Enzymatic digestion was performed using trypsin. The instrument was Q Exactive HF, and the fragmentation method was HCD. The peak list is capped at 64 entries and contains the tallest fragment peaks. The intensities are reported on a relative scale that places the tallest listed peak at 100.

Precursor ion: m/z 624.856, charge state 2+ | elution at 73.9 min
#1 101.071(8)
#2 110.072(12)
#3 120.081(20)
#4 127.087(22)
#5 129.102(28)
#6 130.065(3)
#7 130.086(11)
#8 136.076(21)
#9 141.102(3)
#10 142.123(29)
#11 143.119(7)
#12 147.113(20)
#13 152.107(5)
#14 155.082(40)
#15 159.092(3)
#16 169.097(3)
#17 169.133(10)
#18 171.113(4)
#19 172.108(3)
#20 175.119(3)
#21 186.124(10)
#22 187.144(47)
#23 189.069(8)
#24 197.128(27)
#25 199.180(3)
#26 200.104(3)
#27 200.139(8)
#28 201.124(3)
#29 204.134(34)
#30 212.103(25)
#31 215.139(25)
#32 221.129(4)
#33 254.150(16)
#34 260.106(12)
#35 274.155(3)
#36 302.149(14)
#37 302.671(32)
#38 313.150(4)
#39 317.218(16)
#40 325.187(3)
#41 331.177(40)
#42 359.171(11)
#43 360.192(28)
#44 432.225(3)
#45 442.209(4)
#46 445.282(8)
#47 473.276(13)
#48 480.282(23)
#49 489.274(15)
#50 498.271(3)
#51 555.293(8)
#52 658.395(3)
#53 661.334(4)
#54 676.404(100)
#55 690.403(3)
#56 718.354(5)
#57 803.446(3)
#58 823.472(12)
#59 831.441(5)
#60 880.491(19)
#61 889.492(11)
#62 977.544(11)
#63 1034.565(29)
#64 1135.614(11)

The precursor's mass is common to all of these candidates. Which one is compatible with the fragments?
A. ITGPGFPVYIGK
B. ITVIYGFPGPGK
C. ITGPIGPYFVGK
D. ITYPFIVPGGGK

(A)

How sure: secure, 99%
Labelled peaks: {"120.081": "imm. F", "127.087": "int(GP-CO)", "129.102": "y(1)-H2O", "130.086": "y(1)-NH3", "136.076": "imm. Y", "143.119": "int(IG-CO)", "147.113": "y(1)", "155.082": "int(GP)", "171.113": "int(IG)", "186.124": "y(2)-H2O", "187.144": "a(2)", "197.128": "b(2)-H2O", "204.134": "y(2)", "212.103": "int(GPG)", "215.139": "b(2)", "254.150": "b(3)-H2O", "302.149": "int(PGF)", "313.150": "int(TGPG)", "317.218": "y(3)", "359.171": "int(GPGF)", "360.192": "int(PVY)", "473.276": "int(PVYI)", "480.282": "y(4)", "489.274": "y(9)^2", "498.271": "int(PGFPV)", "555.293": "b(6)-H2O", "661.334": "int(PGFPVY)", "676.404": "y(6)", "823.472": "y(7)", "880.491": "y(8)", "977.544": "y(9)", "1034.565": "y(10)", "1135.614": "y(11)"}